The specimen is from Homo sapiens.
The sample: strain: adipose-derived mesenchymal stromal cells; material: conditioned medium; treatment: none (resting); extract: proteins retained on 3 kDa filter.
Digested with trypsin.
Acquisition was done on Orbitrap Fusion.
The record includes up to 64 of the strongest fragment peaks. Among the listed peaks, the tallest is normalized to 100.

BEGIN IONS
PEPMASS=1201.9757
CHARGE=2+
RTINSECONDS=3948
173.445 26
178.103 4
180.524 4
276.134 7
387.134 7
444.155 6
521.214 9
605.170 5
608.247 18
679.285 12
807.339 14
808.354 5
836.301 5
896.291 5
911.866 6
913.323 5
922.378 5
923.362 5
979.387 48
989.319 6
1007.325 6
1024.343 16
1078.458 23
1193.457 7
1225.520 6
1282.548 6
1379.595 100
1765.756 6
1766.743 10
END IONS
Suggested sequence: GSFQC(+58.01)GPC(+58.01)QPGFVGDQASGC(+58.01)QR - confident
Formula: C97H143N29O37S3 | Intensity explained: 81% | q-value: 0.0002 | From protein: Cartilage oligomeric matrix protein (COMP, P49747) | Species: Homo sapiens | Order not fixed by the main ion series: G1-C5, P7-C8, G19-R22
Peaks accounted for: 276.13 -> internal FQ, 387.13 -> internal PC(+58.01)Q, 444.16 -> internal QC(+58.01)GP, 521.21 -> y4, 608.25 -> y5, 679.29 -> y6, 807.34 -> y7, 896.29 -> b8, 911.87 -> y17++, 922.38 -> y8, 979.39 -> y9, 1007.33 -> b9-NH3, 1024.34 -> b9, 1078.46 -> y10, 1193.46 -> precursor-NH3++, 1225.52 -> y11, 1282.55 -> y12, 1379.60 -> y13, 1765.76 -> y16